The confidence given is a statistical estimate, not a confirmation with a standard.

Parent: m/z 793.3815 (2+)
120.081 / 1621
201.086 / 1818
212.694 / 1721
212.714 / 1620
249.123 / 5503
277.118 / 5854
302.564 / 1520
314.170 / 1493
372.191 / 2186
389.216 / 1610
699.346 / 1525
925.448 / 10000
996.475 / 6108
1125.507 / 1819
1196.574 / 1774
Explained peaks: 389.216 [y4]; 699.346 [y6]; 925.448 [y8]; 996.475 [y9]; 1125.507 [y10]; 1196.574 [y11]; 277.118 [b2]; 372.191 [b3-H2O]; 249.123 [a2]; 201.086 [int AE]; 314.170 [int LAE]; 120.081 [imm(F)]
Candidate sequences:
1. EFLAEAPEYFGGQK 99%
Modifications: none | Elemental formula: C74H104N16O23 | Monoisotopic mass: 1584.7460 Da | Error: +1.5 ppm | Explained intensity: 89% | Backbone bonds with an ion: 7 of 13 | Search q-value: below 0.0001 | Neutral mass: 1584.748 Da

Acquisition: This sample is of Microbacterium sp. origin. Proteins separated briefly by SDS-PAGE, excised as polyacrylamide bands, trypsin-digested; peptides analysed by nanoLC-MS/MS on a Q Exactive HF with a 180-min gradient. Conditions of this sample: strain: Viu2A. Peptides were generated by digestion with trypsin. The instrument in this experiment was Q Exactive HF.